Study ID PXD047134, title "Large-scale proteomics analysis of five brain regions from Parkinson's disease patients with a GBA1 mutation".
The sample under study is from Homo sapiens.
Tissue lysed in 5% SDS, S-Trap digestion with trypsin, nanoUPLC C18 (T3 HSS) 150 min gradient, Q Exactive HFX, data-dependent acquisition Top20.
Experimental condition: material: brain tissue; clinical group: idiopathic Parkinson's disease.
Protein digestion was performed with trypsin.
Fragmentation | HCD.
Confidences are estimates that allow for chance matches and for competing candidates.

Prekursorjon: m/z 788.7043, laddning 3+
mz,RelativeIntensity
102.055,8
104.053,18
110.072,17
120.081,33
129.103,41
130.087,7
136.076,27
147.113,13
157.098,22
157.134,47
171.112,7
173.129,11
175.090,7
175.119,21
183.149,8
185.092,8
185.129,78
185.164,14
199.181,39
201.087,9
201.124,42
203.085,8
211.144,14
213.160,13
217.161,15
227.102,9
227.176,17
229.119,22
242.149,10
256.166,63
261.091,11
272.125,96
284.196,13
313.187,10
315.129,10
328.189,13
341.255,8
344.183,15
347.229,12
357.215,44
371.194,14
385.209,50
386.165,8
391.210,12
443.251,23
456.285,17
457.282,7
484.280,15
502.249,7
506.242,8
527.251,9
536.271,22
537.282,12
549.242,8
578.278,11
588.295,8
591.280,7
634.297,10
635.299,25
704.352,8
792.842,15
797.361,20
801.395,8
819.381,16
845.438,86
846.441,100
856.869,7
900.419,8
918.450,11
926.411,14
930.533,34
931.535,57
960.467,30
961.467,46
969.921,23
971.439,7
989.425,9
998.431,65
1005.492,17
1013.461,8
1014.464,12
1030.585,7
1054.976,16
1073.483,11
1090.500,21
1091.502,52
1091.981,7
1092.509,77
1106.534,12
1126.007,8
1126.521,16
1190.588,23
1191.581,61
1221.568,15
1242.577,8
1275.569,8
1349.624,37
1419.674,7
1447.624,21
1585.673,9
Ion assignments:
y1 175.119
y3 391.210
y4 506.242
y5 634.297
y6 797.361
y7 926.411
y8 1073.483
y10 1275.569
y12 1447.624
y13++ 792.842
y15++ 856.869
y17++ 969.921
y18++ 998.431
y19++ 1054.976
y20++ 1090.500
y21++ 1126.007
b2 185.129
b3 256.166
b13 1190.588
y18-H2O++ 989.425
b12-H2O++ 536.271
a2 157.134
int. ALG 242.149
int. AALG 313.187
int. PEGAHG 549.242
immonium E 102.055
immonium H 110.072
immonium F 120.081
immonium Y 136.076
Putative IDs:
- LAALGPEGAHGDTTFEYQDLCR (99%)
PTMs: none | Formula: C102H154N28O35S | Theoretical neutral mass: 2363.0852 Da | Precursor error: +2.5 ppm | Explained intensity: 29% | Bond coverage: 17 of 21 | Protein match: Receptor-type tyrosine-protein phosphatase-like N (PTPRN, Q16849) | Location: 612-633 | Neutral mass: 2363.091 Da | Residues whose order the peaks leave open: P6-E7, G8-A9, G11-D12, L20-C21